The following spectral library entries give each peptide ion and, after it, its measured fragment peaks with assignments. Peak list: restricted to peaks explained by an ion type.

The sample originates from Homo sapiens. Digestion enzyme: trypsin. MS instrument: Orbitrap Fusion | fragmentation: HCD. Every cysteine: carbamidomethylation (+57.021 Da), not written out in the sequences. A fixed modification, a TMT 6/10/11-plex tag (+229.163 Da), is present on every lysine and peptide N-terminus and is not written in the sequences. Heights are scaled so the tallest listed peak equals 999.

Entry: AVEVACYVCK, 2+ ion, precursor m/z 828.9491
230.170 999 whole tag
273.212 200 a1
301.207 484 b1
372.281 142 a2
376.276 475 y1
400.275 356 b2
501.323 161 a3
529.318 724 b3
536.306 505 y2
600.393 80 a4
628.387 482 b4
635.375 263 y3
699.424 322 b5
798.439 242 y4
820.435 147 prec-17^2
831.463 93 a6
859.456 308 b6
958.469 382 y5
994.525 83 a7
1022.519 282 b7
1029.506 542 y6
1121.586 290 b8
1128.572 260 y7
1257.620 315 y8
1281.615 79 b9
1356.685 250 y9
Certainty: firm, 99%

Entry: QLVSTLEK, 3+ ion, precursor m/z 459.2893
102.055 37 imm(E)
187.144 103 int TL-28
215.139 44 int TL
230.170 270 whole tag
244.157 47 y2-18^2
358.229 503 b1
376.276 644 y1
443.317 77 a2
471.313 804 b2
487.308 151 y2-18
505.318 999 y2
542.388 44 a3
570.382 357 b3
618.403 259 y3
639.403 274 b4-18
657.413 228 b4
719.449 57 y4
730.468 60 a5
740.450 271 b5-18
758.462 188 b5
806.483 133 y5
Certainty: firm, 99%